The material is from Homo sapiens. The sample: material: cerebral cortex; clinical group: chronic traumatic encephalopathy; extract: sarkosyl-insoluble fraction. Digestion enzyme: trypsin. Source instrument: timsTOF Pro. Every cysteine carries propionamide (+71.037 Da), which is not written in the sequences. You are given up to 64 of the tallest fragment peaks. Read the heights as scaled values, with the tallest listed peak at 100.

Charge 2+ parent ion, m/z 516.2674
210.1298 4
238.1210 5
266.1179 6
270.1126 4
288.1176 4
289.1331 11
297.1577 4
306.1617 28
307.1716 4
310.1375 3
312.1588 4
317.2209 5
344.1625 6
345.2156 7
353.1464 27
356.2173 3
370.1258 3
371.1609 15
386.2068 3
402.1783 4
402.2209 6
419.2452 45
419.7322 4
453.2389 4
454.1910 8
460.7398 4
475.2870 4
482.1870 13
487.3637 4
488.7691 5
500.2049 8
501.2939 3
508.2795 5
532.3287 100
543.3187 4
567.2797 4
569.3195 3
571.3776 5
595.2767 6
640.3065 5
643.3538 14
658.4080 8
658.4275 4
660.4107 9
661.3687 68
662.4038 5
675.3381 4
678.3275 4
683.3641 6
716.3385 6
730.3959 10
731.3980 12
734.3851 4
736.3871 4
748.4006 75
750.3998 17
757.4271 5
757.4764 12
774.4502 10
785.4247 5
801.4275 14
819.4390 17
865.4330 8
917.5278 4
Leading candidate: (-18.01)-ETASELLMR
Est. probability: 90%
Modifications: cyclisation to pyroglutamate on the N-terminus
Chemical formula: C43H74N12O15S
Monoisotopic mass: 1030.5117 Da
Explained intensity: 66%
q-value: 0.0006
Organism: Homo sapiens
Neutral mass: 1030.520 Da
Peaks accounted for: 266.12 b3-H2O, 288.12 ASE internal, 289.13 y2-NH3, 306.16 y2, 353.15 b4-H2O, 356.22 ELL internal, 371.16 b4, 402.22 y3-NH3, 419.25 y3, 460.74 y8^2+, 482.19 b5-H2O, 500.20 b5, 532.33 y4, 595.28 b6-H2O, 643.35 y5-H2O, 661.37 y5, 730.40 y6-H2O, 748.40 y6, 801.43 y7-H2O, 819.44 y7